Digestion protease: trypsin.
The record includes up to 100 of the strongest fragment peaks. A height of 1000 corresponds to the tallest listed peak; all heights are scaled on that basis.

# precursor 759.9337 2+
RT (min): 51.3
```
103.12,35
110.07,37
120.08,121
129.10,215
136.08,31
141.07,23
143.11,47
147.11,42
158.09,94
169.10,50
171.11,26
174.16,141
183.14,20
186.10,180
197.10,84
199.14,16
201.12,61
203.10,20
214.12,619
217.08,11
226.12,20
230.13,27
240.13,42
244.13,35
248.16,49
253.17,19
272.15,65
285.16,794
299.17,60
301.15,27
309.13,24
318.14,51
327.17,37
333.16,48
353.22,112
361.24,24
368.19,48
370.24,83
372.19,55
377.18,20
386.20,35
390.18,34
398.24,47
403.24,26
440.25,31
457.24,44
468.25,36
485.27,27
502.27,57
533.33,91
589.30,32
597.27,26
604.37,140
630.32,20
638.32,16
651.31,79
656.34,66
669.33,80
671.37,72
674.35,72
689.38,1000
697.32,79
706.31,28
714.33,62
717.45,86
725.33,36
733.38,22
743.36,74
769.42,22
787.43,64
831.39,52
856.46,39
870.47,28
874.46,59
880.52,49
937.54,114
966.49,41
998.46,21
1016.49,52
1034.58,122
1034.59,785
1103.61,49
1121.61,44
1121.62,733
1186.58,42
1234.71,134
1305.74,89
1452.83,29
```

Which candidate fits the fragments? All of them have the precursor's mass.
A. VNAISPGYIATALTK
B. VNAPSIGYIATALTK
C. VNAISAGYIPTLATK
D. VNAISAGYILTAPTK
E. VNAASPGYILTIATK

A fits best. Count of matched b and y ions: 16 for A, 12 for B, 11 for C, 11 for D and 7 for E.

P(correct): 99%
Annotated peaks:
y1 147.11
y2 248.16
y3 361.24
y5 533.33
y6 604.37
y7 717.45
y8 880.52
y9 937.54
y10 1034.59
y11 1121.62
y12 1234.71
y13 1305.74
b2 214.12
b3 285.16
b4 398.24
b5 485.27
y1-H2O 129.10
y11-H2O 1103.61
b5-NH3 468.25
a4 370.24
IS internal 201.12
ATA-H2O internal 226.12
ATA internal 244.13
NAI internal 299.17
PGY internal 318.14
NAIS internal 386.20
PGYIA internal 502.27
Y immonium 136.08